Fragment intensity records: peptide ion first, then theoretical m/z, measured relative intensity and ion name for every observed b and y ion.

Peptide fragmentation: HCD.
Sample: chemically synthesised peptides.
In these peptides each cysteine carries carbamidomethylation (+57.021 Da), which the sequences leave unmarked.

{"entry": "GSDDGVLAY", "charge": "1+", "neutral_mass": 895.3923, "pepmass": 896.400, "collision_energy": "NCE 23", "mass_to_charge": [182.081,253.118,260.088,366.202,375.115,432.136,465.271,522.292,531.205,637.319,644.289,715.326,752.346], "I": [1.7,2.3,0.8,9.1,7.8,3.9,2.9,2.2,70.4,1.3,71.8,100.0,1.7], "annotation": ["y1","y2","b3","y3","b4","b5","y4","y5","b6","y6","b7","b8","y7"]}

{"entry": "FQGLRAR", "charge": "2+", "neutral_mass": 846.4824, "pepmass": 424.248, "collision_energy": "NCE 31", "mass_to_charge": [175.119,246.156,258.174,276.134,286.685,301.674,333.156,350.714,402.257,446.240,515.341,572.363,602.341,673.378,700.421], "I": [81.4,38.3,5.6,81.3,34.2,2.2,23.1,93.0,12.0,2.0,4.4,100.0,32.5,17.9,21.7], "annotation": ["y1","y2","y4++","b2","y5++","b5++","b3","y6++","y3","b4","y4","y5","b5","b6","y6"]}

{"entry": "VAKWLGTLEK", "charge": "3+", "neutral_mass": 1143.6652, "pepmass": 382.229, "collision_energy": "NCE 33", "mass_to_charge": [147.113,171.113,276.155,389.239,485.287,487.787,490.287,547.309,660.393,846.472], "I": [86.9,26.1,23.3,48.0,19.9,20.4,21.5,98.4,56.9,100.0], "annotation": ["y1","b2","y2","y3","b4","y8++","y4","y5","y6","y7"]}

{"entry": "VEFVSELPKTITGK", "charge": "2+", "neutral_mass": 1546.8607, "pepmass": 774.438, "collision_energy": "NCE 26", "mass_to_charge": [147.113,204.134,229.118,305.182,376.187,418.266,475.255,519.314,537.314,562.287,586.848,647.409,660.382,691.330,724.903,744.461,804.414,857.545,986.588,1073.620,1130.609,1172.688,1243.693,1319.757,1344.741,1401.762], "I": [4.4,11.5,45.6,19.3,68.3,4.9,17.1,7.3,14.4,5.9,19.5,1.2,100.0,11.8,24.6,94.6,12.6,34.1,25.0,98.1,3.5,27.1,9.3,19.5,3.1,1.6], "annotation": ["y1","y2","b2","y3","b3","y4","b4","y5","y10++","b5","y11++","y6","y12++","b6","y13++","y7","b7","y8","y9","y10","b10","y11","b11","y12","b12","b13"]}

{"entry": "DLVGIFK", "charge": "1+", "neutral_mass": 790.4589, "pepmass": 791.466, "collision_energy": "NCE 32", "mass_to_charge": [147.113,229.118,294.181,328.187,385.208,407.265,464.287,498.292,563.355,645.361,676.439], "I": [8.5,15.7,62.1,19.2,100.0,14.5,56.5,47.2,24.1,5.2,17.8], "annotation": ["y1","b2","y2","b3","b4","y3","y4","b5","y5","b6","y6"]}

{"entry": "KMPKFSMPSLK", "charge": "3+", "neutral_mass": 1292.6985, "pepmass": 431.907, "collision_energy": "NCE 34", "mass_to_charge": [147.113,222.644,260.143,260.197,347.229,357.195,405.215,425.719,444.282,469.262,474.246,485.290,517.789,575.322,583.309,662.354,719.391,809.423,850.431,937.518,1034.570], "I": [35.6,12.0,6.2,21.5,18.7,8.3,1.2,1.5,100.0,10.9,1.2,4.2,20.2,16.5,7.5,33.1,1.5,44.8,2.6,13.2,4.6], "annotation": ["y1","y4++","b2","y2","y3","b3","y7++","b7++","y4","y8++","b8++","b4","y9++","y5","y10++","y6","b6","y7","b7","y8","y9"]}

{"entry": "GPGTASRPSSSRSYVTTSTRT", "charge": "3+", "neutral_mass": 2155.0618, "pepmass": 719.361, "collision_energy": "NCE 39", "mass_to_charge": [120.066,155.081,212.103,276.167,313.151,384.188,464.246,565.294,571.289,614.805,627.321,666.342,696.337,745.871,765.381,796.395,846.919,890.435,928.473,940.958,1015.505], "I": [20.5,87.8,54.5,15.1,19.0,7.8,25.2,44.6,37.2,11.1,26.1,62.3,11.1,13.5,100.0,14.4,12.0,12.1,23.9,12.7,40.4], "annotation": ["y1","b2","b3","y2","b4","b5","y4","y5","b12++","b13++","b7","y6","b14++","b15++","y14++","b16++","b17++","b18++","y8","b19++","y9"]}